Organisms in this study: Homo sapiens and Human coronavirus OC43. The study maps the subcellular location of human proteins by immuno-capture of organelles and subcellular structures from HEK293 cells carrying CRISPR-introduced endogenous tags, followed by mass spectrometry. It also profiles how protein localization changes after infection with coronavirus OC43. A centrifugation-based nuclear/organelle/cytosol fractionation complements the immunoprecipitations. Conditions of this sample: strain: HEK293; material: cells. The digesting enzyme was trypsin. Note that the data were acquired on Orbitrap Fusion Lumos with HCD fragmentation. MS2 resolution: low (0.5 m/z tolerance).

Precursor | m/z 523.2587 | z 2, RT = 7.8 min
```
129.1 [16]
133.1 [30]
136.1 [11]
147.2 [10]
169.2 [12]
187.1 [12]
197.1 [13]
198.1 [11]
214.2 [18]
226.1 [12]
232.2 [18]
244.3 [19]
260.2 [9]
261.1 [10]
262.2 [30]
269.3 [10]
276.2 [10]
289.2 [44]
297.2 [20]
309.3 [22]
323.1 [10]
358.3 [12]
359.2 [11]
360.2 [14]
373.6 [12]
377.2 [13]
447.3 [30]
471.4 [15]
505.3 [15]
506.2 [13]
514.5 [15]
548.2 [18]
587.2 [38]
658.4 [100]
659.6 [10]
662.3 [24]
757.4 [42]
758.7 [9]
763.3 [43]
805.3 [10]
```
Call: AGC[Carbamidomethyl]VATQNPK
Match probability: 0.99
Runners-up: none close
Chemical formula: C42H72N14O15S | Calculated mass: 1044.5022 Da | Intensity explained: 42% | From protein: C-myc promoter-binding protein (DENND4A, Q7Z401) | Organism: Homo sapiens | Neutral mass: 1044.503 Da | Order not shown by the fragments: A1-G2, T6-Q7
Ion assignments: b2 129.1, y1 147.2, y2-H2O 226.1, y2 244.3, a3 261.1, b3 289.2, y3 358.3, a4 360.2, precursor-H2O^2 514.5, y5 587.2, y6 658.4, y7 757.4